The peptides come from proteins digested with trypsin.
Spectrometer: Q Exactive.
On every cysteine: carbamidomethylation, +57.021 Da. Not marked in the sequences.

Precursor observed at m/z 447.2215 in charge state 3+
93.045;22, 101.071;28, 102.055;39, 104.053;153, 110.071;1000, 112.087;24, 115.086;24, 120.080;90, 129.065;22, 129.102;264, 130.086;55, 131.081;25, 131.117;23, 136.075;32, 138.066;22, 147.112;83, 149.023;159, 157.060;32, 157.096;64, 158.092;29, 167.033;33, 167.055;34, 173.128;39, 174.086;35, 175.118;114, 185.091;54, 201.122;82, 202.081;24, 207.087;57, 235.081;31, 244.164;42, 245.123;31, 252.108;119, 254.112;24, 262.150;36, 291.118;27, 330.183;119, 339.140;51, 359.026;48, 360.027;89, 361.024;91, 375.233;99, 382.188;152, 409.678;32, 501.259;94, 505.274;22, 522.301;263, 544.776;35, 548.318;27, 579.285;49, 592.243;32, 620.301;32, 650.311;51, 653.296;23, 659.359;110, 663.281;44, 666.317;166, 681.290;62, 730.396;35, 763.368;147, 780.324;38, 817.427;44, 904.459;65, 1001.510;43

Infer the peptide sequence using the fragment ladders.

Charge 3+ and m/z 447.2215 put the neutral mass of the precursor at 1338.643 Da.

y ladder (C-terminus first), start = water + proton (19.018):
y1 175.118: +156.100 = R
y2 262.150: +87.032 = S
y3 375.233: +113.083 = L/I
y4 522.301: +147.068 = F
y5 659.359: +137.058 = H
y6 730.396: +71.037 = A
y7 817.427: +87.031 = S
y8 904.459: +87.032 = S
y9 1001.510: +97.051 = P
From the end of the y ladder to the whole peptide (MH+): 338.14 = an unresolved gap

b ladder from the N-terminus, baseline proton = 1.007:
b2 252.108: +251.101 = maybe H + N; order not shown
b3 339.140: +87.032 = S
b? 681.290: +342.150 = an unresolved gap

Combined: [gap 251.101]SPSSAHFLSR. These steps give only the mass of each gap. L = Leu or Ile.

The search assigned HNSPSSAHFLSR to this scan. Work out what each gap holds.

251.101 = HN (calculated 251.102)
The peptide's calculated mass is 1338.643 Da.

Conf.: 0.99
Peak assignments:
110.071 Imm-H
112.087 Imm-R-NH3
120.080 Imm-F
157.096 int(SP-CO)
158.092 y1-NH3
173.128 int(LS-CO)
174.086 int(NS-CO)
175.118 y1
185.091 int(SP)
201.122 int(LS)
202.081 int(NS)
235.081 b2-NH3
245.123 y2-NH3
252.108 b2
262.150 y2
330.183 y5 2+
339.140 b3
375.233 y3
409.678 b8 2+
501.259 y9 2+
505.274 y4-NH3
522.301 y4
544.776 y10 2+
592.243 b6-H2O
653.296 a7
659.359 y5
663.281 b7-H2O
681.290 b7
730.396 y6
817.427 y7
904.459 y8
1001.510 y9